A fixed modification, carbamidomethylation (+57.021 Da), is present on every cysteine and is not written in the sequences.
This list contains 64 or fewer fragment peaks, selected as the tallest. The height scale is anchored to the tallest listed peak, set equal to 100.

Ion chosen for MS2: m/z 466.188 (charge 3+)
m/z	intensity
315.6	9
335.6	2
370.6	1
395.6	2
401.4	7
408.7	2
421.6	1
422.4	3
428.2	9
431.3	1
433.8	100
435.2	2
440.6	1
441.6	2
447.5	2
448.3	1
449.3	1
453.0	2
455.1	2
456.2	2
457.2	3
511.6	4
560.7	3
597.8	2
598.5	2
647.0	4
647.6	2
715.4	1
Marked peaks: none
Best hit: no reliable match
Precursor neutral mass: 1395.542 Da

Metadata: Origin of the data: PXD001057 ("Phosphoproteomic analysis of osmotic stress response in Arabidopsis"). The origin of the sample is Arabidopsis thaliana. Experimental condition: strain: Columbia-0; genotype: wild type; time: 10 d growth, 5 min treatment; medium: modified Murashige and Skoog liquid medium with 1% sucrose; extract: soluble fraction, phosphopeptides enriched by TiO2; fraction: SCX fraction 8. Measured on LTQ Orbitrap. Fragment tolerance: 0.5 m/z.